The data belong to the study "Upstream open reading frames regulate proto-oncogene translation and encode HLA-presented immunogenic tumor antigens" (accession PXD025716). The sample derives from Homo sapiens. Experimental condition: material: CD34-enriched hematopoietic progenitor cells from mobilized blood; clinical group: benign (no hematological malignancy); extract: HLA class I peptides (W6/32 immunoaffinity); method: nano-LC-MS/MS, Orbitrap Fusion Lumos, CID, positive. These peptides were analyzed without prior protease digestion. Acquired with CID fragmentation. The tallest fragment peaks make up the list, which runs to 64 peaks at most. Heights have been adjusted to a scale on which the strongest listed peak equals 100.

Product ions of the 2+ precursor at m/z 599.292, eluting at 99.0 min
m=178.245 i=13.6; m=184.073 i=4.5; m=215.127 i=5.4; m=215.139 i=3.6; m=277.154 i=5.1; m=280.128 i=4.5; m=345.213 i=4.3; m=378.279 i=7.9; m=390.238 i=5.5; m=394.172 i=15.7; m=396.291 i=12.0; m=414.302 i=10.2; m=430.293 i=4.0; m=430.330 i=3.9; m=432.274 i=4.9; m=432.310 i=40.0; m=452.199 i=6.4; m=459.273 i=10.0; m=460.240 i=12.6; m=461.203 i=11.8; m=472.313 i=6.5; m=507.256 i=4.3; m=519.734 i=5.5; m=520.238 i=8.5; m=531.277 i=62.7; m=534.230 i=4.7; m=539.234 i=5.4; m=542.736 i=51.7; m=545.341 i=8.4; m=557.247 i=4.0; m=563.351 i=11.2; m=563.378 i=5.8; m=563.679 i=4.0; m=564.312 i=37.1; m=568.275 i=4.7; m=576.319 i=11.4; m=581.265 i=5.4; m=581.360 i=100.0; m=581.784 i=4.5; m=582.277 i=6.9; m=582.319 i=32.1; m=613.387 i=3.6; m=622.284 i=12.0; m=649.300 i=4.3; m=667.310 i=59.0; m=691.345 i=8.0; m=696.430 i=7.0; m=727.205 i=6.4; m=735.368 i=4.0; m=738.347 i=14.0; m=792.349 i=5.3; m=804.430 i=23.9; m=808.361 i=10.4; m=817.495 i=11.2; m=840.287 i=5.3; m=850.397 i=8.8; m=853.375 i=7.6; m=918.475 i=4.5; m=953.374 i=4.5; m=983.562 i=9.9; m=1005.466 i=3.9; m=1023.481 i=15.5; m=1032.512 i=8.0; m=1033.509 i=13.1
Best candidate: SLFDGFADGLGV (very high)
PTMs: none
Elemental formula: C55H80N12O18
Intensity explained: 25%
Backbone bonds with an ion: 7 of 11
Neutral mass: 1196.569 Da
Order not fixed by the main ion series: S1-F3, G9-L10, G11-V12
Peaks accounted for: 531.277 [y6], 667.310 [b6], 1023.481 [b10], 738.347 [b7], 460.240 [y5], 850.397 [y9], 520.238 [b5], 853.375 [b8], 649.300 [b6-H2O], 345.213 [y4], 735.368 [y8], 1005.466 [b10-H2O]
Probably mixed in: IYIWDLNNF [z=2] - 277.154 [b2], 280.128 [y2], 390.238 [b3], 394.172 [y3], 507.256 [y4], 576.319 [b4], 622.284 [y5], 691.345 [b5], 804.430 [b6], 808.361 [y6], 918.475 [b7], 1032.512 [b8]